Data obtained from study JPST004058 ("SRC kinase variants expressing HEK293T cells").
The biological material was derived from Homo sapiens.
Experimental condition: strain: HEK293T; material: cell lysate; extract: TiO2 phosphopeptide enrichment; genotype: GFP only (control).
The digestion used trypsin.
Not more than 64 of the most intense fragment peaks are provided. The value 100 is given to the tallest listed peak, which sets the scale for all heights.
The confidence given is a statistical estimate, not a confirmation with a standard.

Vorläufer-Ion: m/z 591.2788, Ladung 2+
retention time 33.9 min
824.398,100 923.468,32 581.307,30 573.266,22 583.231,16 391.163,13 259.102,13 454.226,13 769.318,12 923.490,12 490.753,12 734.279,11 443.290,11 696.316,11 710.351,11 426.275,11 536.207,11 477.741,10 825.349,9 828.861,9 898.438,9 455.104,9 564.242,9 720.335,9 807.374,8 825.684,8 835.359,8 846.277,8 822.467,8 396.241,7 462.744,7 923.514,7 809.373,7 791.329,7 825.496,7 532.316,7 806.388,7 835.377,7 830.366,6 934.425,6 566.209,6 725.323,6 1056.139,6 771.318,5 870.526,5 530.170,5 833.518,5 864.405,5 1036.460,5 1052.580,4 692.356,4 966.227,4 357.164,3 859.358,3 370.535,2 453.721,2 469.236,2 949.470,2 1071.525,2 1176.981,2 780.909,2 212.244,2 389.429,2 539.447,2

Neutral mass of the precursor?
1180.543 Da, from (m/z − 1.00728) × 2.

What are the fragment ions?
581.307  y(4)
710.351  y(5)
824.398  y(6)
923.468  y(7)
806.388  y(6)-18
807.374  y(6)-17
453.721  y(7)-17^2+
583.231  b(5)-18
769.318  b(6)-18
564.242  internal EWFT

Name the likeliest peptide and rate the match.
EEVNEWFTK
ID confidence: 0.99

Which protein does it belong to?
mRNA turnover protein 4 homolog (MRTO4, Q9UKD2), residues 110 to 118.

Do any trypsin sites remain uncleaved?
The peptide contains none.

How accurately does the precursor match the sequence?
The computed m/z is 591.2773; the error is therefore +2.5 ppm.

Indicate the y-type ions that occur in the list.
y4, y5, y6 and y7.